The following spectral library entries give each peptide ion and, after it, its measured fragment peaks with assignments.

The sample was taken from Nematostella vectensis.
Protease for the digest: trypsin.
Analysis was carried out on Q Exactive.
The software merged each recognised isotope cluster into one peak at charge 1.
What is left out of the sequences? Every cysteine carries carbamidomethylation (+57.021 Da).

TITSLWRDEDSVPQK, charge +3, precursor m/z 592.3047
{129.102, 35} y1-H2O|{130.087, 33} y1-NH3|{136.076, 69}|{142.123, 48}|{143.118, 41}|{147.113, 45} y1|{159.092, 13} W immonium|{173.128, 11}
{175.120, 10}|{187.144, 1000} a2|{198.124, 12} internal PQ-CO|{215.139, 164} b2|{226.118, 175} internal PQ|{227.100, 11}|{244.130, 13}|{257.161, 10} y2-H2O
{258.144, 11} y2-NH3|{275.171, 14} y2|{316.187, 14} b3|{337.187, 48}|{354.215, 21} y3-H2O|{355.070, 11}|{355.197, 12} y3-NH3|{372.224, 536} y3
{558.325, 48} y5|{630.304, 46} y10++|{643.805, 16} b11-H2O++|{686.844, 19} y11++|{759.387, 13}|{765.404, 13}|{888.401, 13}|{1003.451, 98}
{1088.507, 16}|{1090.477, 66}|{1161.555, 105}|{1171.535, 19}|{1189.547, 380}|{1305.330, 12}|{1414.663, 13}|{1417.698, 11}
{1459.716, 133} y12|{1542.742, 50} y13-H2O|{1560.763, 912} y13
Match confidence: very strong